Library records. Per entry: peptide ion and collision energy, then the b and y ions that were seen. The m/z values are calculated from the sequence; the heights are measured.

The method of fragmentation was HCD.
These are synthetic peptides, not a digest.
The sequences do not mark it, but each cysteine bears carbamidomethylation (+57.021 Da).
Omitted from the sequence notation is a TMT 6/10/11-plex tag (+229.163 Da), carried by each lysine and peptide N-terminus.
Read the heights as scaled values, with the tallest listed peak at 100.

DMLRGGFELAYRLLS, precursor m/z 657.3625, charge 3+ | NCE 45
106.050 <4> y1
219.134 <5> y2
345.197 <56> b1
373.215 <11> b4 2+
430.237 <4> b6 2+
476.238 <54> b2
488.319 <4> y4
503.771 <11> b7 2+
568.292 <100> b8 2+
589.322 <25> b3
613.332 <4> y11 2+
624.834 <53> b9 2+
651.382 <13> y5
660.353 <63> b10 2+
722.420 <24> y6
741.884 <18> b11 2+
813.445 <10> y14 2+
835.504 <20> y7
876.477 <4> b13 2+
964.546 <11> y8
1006.534 <3> b7
1135.577 <6> b8
1225.658 <11> y11

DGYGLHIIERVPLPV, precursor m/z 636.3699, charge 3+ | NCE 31
215.139 <100> y2
328.223 <4> y3
345.197 <3> b1
425.276 <3> y4
436.727 <78> b6 2+
493.269 <19> b7 2+
549.811 <4> b8 2+
586.861 <10> y10 2+
614.332 <2> b9 2+
680.445 <4> y6
692.383 <10> b10 2+
735.387 <44> b5
741.917 <14> b11 2+
781.956 <2> y14 2+
790.443 <11> b12 2+
809.488 <11> y7
846.985 <84> b13 2+
872.446 <4> b6
922.572 <35> y8
1035.656 <18> y9

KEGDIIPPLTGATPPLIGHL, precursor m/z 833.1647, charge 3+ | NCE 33
269.161 <21> y2
326.182 <22> y3
358.739 <2> b2 2+
373.732 <3> y7 2+
439.266 <10> y4
444.763 <100> b4 2+
501.305 <61> b5 2+
552.350 <2> y5
557.847 <98> b6 2+
587.428 <2> b1
606.374 <24> b7 2+
643.877 <3> y13 2+
649.403 <6> y6
654.900 <2> b8 2+
692.403 <68> y14 2+
711.442 <6> b9 2+
716.471 <2> b2
746.456 <46> y7
761.966 <3> b10 2+
790.477 <4> b11 2+
825.995 <6> b12 2+
847.504 <6> y8
876.519 <8> b13 2+
888.519 <21> b4
918.541 <2> y9
975.562 <6> y10
1001.603 <29> b5
1076.610 <6> y11
1114.687 <63> b6
1189.694 <2> y12
1286.747 <7> y13
1383.799 <13> y14
1752.031 <1> b13

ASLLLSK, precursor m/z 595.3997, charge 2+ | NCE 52
301.207 <56> b1
376.276 <20> y1
388.239 <100> b2
445.300 <1> y6 2+
463.308 <18> y2
501.323 <51> b3
576.392 <8> y3
614.407 <15> b4
689.476 <3> y4
727.492 <2> b5